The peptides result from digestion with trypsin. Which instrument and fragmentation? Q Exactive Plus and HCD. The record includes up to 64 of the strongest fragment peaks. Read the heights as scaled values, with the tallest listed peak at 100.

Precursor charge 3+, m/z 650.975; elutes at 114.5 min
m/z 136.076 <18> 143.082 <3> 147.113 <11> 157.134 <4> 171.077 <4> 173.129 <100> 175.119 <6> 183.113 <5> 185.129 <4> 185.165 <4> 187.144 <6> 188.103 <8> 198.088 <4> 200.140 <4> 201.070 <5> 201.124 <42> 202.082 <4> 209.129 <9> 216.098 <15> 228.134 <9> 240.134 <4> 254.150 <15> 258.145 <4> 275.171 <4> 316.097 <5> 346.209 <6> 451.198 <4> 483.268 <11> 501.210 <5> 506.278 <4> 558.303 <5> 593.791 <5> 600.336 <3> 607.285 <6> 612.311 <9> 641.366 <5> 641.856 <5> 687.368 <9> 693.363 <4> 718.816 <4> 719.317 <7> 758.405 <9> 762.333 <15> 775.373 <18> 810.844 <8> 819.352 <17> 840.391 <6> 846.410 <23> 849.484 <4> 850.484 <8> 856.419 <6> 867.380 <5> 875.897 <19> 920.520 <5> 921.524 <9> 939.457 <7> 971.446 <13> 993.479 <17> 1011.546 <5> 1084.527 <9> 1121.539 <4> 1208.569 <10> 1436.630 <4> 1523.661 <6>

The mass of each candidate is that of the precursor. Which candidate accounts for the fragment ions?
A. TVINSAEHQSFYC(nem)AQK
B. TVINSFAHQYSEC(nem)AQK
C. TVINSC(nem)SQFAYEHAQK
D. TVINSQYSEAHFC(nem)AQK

Answer C: TVINSC(nem)SQFAYEHAQK.

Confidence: 99%
Interpreted peaks: a2 at 173.129, b2 at 201.124, y7 at 846.410, y14++ at 875.897, immonium Y at 136.076, y6 at 775.373, y8 at 993.479, y13++ at 819.352, y12++ at 762.333, SQ internal at 216.098, y1 at 147.113, y4 at 483.268, y10 at 1208.569, y5 at 612.311, IN internal at 228.134, y13-NH3++ at 810.844, SQ-CO internal at 188.103, y11++ iso1 at 719.317, y3 at 346.209, y12 at 1523.661, AYEH internal at 501.210, b2-H2O at 183.113, y14-NH3++ at 867.380, SC(nem) internal at 316.097, y11 at 1436.630, y11++ at 718.816, y2-NH3 at 258.145, SQ-H2O internal at 198.088, y9 at 1121.539, y2 at 275.171, NS internal at 202.082, IN-CO internal at 200.140